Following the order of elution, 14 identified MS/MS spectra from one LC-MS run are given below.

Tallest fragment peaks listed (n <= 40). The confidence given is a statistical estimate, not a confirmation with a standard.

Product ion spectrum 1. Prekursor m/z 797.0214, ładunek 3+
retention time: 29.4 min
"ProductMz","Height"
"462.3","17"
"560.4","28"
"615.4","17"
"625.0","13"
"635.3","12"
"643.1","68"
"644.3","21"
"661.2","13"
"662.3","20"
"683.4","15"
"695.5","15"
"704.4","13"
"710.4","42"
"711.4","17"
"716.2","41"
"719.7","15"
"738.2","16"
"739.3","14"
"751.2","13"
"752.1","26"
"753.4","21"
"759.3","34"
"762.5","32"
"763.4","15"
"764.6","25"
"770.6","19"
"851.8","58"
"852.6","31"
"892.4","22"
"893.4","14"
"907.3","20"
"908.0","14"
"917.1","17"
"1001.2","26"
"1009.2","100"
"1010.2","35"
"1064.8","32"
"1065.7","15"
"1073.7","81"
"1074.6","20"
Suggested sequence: NEEGEEPKVEEVKDDAEEGEK, 90%
Peak identities:
462.3,y4
560.4,y10++
625.0,y11++
662.3,y6
716.2,y19+++
759.3,y20+++ or y7-H2O
851.8,y15++
892.4,y8
893.4,y8 isotope
1009.2,y18++
1073.7,y19++

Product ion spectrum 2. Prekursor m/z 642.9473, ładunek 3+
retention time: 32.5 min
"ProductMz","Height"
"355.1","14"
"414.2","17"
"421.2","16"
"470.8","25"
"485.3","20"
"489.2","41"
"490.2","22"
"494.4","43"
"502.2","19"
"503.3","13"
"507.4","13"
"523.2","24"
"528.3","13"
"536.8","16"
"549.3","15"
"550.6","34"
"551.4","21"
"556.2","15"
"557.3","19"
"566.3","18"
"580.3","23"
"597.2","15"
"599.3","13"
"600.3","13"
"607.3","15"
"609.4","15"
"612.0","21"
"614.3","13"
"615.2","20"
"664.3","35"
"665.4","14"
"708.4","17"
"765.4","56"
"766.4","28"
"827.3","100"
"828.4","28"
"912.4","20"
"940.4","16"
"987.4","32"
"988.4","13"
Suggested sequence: AHYEGTAQEIYDQC(cam)GGK, 90%
Peak identities:
414.2,y7++
421.2,y4
470.8,y8++
485.3,b9-H2O++
494.4,b9++
549.3,y5
550.6,b10++
599.3,y10++
664.3,y6
665.4,y6 isotope
827.3,y7
828.4,y7 isotope
940.4,y8
987.4,b9
988.4,b9 isotope

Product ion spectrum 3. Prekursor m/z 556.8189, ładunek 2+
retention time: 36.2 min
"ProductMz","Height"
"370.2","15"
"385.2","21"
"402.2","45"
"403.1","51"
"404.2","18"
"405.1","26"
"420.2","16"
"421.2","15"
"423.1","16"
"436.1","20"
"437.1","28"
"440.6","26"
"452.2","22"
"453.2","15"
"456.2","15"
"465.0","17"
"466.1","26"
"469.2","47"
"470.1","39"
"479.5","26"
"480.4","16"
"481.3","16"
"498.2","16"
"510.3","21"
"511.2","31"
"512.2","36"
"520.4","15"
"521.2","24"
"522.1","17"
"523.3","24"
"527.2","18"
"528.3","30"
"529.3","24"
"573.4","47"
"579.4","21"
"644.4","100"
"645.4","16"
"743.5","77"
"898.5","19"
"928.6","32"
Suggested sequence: ALGQVAPSLEK, 99%
Peak identities:
370.2,b4
452.2,b5-NH3
465.0,y9++
469.2,b5
523.3,b6-NH3
573.4,y5
644.4,y6
645.4,y6 isotope
743.5,y7
928.6,y9

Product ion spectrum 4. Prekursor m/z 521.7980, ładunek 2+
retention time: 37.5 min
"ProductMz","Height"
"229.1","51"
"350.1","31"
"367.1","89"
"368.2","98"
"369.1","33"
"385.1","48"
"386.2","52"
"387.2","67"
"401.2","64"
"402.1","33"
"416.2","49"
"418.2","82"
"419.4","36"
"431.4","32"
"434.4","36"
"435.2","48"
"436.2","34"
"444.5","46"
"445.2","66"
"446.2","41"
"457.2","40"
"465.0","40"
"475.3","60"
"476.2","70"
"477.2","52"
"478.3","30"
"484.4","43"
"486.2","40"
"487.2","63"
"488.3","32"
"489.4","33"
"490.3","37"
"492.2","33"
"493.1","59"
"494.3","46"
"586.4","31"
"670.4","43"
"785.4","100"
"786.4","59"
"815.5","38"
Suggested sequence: VEEVVAIAGR, 90%
Peak identities:
229.1,b2
416.2,y4
457.2,b4
487.2,y5
586.4,y6

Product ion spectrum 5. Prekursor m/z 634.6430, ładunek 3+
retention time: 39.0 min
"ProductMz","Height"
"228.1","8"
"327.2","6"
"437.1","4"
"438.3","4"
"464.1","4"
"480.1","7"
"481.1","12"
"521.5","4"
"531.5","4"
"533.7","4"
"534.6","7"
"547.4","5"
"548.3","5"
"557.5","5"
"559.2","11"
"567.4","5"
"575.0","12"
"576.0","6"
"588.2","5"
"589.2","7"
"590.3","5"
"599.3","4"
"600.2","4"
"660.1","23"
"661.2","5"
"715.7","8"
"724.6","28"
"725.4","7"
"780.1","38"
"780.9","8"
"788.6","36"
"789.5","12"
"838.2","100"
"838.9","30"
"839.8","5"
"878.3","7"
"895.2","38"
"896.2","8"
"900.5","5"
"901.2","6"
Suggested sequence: INVQEGISHDNC(cam)VAFAK, 99%
Peak identities:
228.1,b2
327.2,b3
481.1,b9-H2O++ or b9-NH3++
531.5,y9++
547.4,b10++
559.2,y15+++
567.4,b5-NH3
575.0,y10++
660.1,y12++
724.6,y13++
788.6,y14++
838.2,y15++
895.2,y16++

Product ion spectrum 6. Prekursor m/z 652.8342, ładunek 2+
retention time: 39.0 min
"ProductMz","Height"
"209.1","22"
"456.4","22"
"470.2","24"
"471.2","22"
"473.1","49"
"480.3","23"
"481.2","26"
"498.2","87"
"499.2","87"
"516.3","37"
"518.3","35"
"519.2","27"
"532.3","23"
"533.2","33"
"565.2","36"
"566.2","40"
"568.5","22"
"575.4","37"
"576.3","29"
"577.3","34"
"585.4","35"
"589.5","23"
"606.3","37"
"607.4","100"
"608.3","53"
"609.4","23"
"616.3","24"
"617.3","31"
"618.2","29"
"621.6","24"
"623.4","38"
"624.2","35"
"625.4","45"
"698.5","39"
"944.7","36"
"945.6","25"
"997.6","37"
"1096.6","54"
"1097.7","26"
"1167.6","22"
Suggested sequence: HAVYNIPSFEK, 99%
Peak identities:
209.1,b2
471.2,b4
585.4,b5
607.4,y5
608.3,y5 isotope
698.5,b6
997.6,y8
1096.6,y9
1097.7,y9 isotope
1167.6,y10

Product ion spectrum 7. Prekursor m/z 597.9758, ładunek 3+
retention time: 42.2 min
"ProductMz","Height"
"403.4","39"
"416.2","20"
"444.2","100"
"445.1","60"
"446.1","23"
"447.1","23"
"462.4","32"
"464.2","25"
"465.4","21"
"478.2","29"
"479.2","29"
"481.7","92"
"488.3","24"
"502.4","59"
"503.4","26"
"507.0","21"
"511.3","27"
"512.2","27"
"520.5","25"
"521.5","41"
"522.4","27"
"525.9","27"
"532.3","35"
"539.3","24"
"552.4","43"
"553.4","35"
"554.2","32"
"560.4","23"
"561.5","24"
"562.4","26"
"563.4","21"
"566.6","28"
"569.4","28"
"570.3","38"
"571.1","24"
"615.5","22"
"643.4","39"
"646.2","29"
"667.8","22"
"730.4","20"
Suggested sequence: EKISPEESYNLVVER, 90%
Peak identities:
403.4,y3
502.4,y4
503.4,y4 isotope
532.3,b9++
615.5,y5
667.8,y11++

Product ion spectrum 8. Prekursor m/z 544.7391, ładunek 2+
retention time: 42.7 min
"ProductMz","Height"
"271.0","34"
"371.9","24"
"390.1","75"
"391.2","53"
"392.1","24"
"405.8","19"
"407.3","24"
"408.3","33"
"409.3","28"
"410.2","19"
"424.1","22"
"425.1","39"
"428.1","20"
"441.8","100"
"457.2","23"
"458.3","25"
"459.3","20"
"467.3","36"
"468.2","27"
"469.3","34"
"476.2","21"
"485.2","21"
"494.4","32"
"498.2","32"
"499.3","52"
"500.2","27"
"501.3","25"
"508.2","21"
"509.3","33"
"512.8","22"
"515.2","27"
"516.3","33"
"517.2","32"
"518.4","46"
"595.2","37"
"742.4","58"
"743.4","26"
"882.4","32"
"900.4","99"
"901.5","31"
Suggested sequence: GMGTFEDGFK, 90%
Peak identities:
371.9,y6++
476.2,b5-H2O
516.3,y9++
595.2,y5
742.4,y6
743.4,y6 isotope
900.4,y8
901.5,y8 isotope

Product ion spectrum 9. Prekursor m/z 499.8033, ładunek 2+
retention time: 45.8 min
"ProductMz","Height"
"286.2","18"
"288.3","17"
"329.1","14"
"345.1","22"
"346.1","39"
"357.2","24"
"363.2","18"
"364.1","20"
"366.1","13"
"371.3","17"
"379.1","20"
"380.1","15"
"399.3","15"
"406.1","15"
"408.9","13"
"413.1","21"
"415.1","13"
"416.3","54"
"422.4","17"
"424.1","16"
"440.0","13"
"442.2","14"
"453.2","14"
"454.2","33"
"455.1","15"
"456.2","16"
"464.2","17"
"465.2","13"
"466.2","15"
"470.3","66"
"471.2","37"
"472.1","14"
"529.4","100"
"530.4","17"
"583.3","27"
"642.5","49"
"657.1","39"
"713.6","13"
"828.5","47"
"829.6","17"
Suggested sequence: VADALIQLR, 99%
Peak identities:
286.2,b3
288.3,y2
357.2,b4
399.3,y3-NH3
416.3,y3
470.3,b5
529.4,y4
530.4,y4 isotope
583.3,b6
642.5,y5
713.6,y6
828.5,y7
829.6,y7 isotope

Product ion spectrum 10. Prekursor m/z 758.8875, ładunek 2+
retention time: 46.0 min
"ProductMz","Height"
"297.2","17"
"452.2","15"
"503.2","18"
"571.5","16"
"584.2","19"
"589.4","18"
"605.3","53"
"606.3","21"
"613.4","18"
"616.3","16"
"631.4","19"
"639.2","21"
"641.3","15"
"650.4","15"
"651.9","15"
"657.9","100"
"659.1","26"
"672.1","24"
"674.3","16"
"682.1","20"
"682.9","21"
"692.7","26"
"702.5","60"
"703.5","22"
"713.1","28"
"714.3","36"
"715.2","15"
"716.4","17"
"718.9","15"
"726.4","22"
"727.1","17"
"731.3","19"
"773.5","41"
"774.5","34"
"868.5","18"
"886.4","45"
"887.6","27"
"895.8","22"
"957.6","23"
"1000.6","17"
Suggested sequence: LMEDAALANAEQIK, 90%
Peak identities:
613.4,b6-H2O
631.4,b6
702.5,y6
703.5,y6 isotope
726.4,b7-H2O
773.5,y7
868.5,y8-H2O
886.4,y8
957.6,y9
1000.6,b10

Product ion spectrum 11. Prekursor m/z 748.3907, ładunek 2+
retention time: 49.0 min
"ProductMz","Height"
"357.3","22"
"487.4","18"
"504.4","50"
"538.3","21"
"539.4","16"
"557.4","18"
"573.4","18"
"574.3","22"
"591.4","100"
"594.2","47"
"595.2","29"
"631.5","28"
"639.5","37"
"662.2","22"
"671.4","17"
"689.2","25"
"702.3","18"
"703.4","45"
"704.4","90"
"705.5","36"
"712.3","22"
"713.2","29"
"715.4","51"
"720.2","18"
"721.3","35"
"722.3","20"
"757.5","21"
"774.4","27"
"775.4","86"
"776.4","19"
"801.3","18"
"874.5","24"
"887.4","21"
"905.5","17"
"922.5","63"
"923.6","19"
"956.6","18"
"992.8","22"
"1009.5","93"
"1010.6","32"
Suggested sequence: SLTNASFALSETVR, 90%
Peak identities:
357.3,y3-H2O
487.4,b5
504.4,y4
557.4,b6-NH3
573.4,y5-H2O
574.3,b6
591.4,y5
703.4,b7-H2O
704.4,y6
705.5,y6 isotope
721.3,b7
722.3,b7 isotope
757.5,y7-H2O
774.4,b8-H2O
775.4,y7
776.4,y7 isotope
887.4,b9-H2O
905.5,b9
922.5,y8
923.6,y8 isotope
1009.5,y9
1010.6,y9 isotope

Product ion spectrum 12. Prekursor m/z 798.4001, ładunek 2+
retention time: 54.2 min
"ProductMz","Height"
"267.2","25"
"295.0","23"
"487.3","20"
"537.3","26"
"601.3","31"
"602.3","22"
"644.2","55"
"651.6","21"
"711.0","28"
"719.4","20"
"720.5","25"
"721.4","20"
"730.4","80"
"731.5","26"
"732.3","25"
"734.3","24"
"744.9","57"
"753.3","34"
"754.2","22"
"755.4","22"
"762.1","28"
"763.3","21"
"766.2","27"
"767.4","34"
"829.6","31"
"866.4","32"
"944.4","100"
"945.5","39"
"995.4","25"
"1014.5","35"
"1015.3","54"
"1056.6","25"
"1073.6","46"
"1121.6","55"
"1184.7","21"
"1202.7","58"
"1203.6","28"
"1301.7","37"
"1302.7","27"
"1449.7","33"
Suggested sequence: FFVEEDVENQIVK, 99%
Peak identities:
267.2,a2
295.0,b2
487.3,y4
537.3,y9++
601.3,y5
651.6,y11++
730.4,y6
731.5,y6 isotope
767.4,b6
829.6,y7
866.4,b7
944.4,y8
945.5,y8 isotope
995.4,b8
1056.6,y9-NH3
1073.6,y9
1184.7,y10-H2O
1202.7,y10
1203.6,y10 isotope
1301.7,y11
1302.7,y11 isotope
1449.7,b12

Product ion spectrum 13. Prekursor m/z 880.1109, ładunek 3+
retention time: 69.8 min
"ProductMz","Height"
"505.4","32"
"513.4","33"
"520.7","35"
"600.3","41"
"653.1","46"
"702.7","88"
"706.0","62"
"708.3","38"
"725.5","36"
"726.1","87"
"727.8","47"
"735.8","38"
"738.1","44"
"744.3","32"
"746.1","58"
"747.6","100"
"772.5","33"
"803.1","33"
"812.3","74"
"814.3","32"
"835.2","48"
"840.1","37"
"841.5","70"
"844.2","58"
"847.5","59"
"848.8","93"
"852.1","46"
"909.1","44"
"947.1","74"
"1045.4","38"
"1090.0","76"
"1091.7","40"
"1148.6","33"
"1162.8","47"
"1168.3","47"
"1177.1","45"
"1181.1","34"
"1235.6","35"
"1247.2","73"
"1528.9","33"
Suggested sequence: DAVGGNSYSLVVAAVSGGDATGETSILK, 90%
Peak identities:
653.1,b14++
702.7,b15++
746.1,b16++
747.6,y7
803.1,b18++
848.8,y8
1090.0,b24++
1091.7,y11
1148.6,y12 or y24++
1162.8,b12
1177.1,y25++
1235.6,y13

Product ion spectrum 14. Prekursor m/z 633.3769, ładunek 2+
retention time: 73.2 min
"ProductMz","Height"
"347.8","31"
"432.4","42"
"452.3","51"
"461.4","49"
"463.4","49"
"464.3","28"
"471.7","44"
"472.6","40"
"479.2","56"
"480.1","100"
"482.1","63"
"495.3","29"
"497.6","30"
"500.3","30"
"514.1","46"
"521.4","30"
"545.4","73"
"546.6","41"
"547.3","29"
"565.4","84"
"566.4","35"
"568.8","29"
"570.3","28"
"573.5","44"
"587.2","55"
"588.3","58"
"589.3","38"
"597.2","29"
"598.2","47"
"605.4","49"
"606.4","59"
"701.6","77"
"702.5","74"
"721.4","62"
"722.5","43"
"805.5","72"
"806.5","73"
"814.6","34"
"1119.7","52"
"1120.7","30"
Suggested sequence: (pyro)-QLVQLGVLEGVK, 99%
Peak identities:
432.4,y4
452.3,b4
521.4,y10++
545.4,y5
565.4,b5
566.4,b5 isotope
568.8,y11-H2O++
701.6,y7
721.4,b7
814.6,y8
1119.7,b11
1120.7,b11 isotope

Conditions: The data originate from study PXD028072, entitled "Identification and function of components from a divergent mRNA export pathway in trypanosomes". In terms of species, the sample is from Trypanosoma cruzi Dm28c. Digestion of the proteins employed trypsin. MS/MS acquired on LTQ Orbitrap XL ETD. Fragment m/z values are accurate only to about 0.5.